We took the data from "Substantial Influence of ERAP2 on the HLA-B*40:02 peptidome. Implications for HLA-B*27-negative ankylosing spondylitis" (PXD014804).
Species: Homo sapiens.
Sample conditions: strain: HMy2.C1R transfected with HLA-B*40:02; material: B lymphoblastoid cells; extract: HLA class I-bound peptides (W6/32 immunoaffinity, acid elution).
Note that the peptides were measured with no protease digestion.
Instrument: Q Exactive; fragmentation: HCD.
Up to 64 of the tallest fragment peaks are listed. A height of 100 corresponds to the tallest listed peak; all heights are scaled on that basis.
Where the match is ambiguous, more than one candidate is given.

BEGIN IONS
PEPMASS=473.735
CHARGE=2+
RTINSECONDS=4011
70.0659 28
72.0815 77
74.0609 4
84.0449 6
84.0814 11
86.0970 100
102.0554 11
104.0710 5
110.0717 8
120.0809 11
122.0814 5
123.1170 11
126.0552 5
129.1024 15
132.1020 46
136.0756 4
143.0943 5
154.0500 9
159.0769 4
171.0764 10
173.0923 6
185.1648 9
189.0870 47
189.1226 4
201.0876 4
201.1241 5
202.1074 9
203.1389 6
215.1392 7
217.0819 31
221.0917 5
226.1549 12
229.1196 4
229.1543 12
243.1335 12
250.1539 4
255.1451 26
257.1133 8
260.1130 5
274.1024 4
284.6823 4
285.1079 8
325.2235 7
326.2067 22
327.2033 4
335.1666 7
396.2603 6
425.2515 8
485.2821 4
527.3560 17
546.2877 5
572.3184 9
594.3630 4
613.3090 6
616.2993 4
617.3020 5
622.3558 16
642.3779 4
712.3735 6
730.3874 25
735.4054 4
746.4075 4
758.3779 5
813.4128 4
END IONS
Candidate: SEGTFGIHV
Probability correct: 99%
Modifications: none; Chemical formula: C42H63N11O14; Share of listed intensity explained: 48%; Protein's organism: Homo sapiens
Fragment assignments:
y2	255.1451
y4	425.2515
y5	572.3184
y7	730.3874
b2	217.0819
b3	274.1024
y7-H2O	712.3735
a2	189.0870
GT internal	159.0769
immonium V	72.0815
immonium T	74.0609
immonium E-H2O	84.0449
immonium L/I	86.0970
immonium E	102.0554
immonium H	110.0717
immonium F	120.0809